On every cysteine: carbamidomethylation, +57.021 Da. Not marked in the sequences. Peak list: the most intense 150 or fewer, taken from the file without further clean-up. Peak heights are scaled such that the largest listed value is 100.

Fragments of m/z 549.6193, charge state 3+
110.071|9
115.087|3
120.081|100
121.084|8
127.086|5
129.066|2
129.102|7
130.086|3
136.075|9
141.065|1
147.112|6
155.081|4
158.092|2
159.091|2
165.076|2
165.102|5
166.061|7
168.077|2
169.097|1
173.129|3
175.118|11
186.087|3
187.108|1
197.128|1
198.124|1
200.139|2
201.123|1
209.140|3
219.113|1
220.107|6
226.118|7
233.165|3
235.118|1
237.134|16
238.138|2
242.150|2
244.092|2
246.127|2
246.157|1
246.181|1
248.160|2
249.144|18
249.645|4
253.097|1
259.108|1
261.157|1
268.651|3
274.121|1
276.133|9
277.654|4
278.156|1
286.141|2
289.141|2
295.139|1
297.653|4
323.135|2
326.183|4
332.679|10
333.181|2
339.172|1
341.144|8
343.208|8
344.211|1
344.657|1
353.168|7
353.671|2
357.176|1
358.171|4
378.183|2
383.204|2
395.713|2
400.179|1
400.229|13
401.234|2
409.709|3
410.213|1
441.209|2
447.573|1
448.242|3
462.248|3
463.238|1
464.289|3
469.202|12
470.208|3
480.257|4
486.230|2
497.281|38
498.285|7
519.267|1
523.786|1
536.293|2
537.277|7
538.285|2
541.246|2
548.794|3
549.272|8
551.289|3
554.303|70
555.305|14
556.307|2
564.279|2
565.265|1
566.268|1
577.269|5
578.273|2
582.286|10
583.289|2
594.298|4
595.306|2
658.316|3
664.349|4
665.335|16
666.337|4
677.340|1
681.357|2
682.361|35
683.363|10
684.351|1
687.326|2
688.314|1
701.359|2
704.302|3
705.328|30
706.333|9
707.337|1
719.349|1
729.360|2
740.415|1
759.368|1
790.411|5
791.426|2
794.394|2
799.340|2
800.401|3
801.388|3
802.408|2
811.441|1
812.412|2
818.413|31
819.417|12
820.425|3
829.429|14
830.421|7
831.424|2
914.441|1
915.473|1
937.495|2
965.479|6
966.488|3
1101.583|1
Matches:
  VHPQDQLFQGPGPAR 0.99
Molecular formula: C73H111N23O21 | Error: +2.2 ppm | Cleavages seen: 12 of 14 | From protein: Roundabout homolog 4 (ROBO4, Q8WZ75) | Protein positions: 36-50 | Organism: Homo sapiens | Neutral mass: 1645.836 Da
Fragment assignments:
ion	m/z
Imm-F	120.081
y6	554.303
y5	497.281
y7	682.361
b7	818.413
b6	705.328
y5^2	249.144
y7-NH3	665.335
b2	237.134
y8	829.429
y6 isotope	555.305
y4	400.229
internal PQDQ	469.202
b7 isotope	819.417
y1	175.118
internal PQDQL	582.286
y7 isotope	683.363
Imm-H	110.071
internal FQ	276.133
b6 isotope	706.333
internal PQD	341.144
Imm-F isotope	121.084
y3	343.208
a5	549.272
b6^2	353.168
y5 isotope	498.285
y6-NH3	537.277
internal PQ	226.118
b8	965.479
b5	577.269
internal GP-CO	127.086
y7-NH3 isotope	666.337
internal GP	155.081
y5-NH3	480.257
y3-NH3	326.183
y5^2 isotope	249.645
y6^2	277.654
b7-NH3	801.388
b7^2	409.709
a2	209.140
b7-H2O	800.401
internal PQDQ isotope	470.208
b4	462.248
b8 isotope	966.488
internal QG	186.087
internal LF-CO	233.165
b7 2nd isotope	820.425
internal QD	244.092
b6^2 isotope	353.671
internal PQDQL isotope	583.289
b5^2	289.141
y4 isotope	401.234
b2 isotope	238.138
y6 2nd isotope	556.307
y4-NH3	383.204
y1-NH3	158.092
y6-NH3 isotope	538.285
b5 isotope	578.273
internal QL	242.150
b6-NH3^2	344.657
b7^2 isotope	410.213
y3 isotope	344.211
internal PQ-CO	198.124
y2	246.157
internal DQL	357.176
b6 2nd isotope	707.337
internal LF	261.157
internal HP	235.118
internal PA	169.097
y6^2 isotope	278.156

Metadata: Species sampled: Homo sapiens. Conditions of this sample: material: urine; clinical group: healthy; extract: protein fraction (ultrafiltration retentate, digested); fraction: fraction 6; method: LC-MS/MS, Q Exactive. The technique used to fragment the peptides was HCD.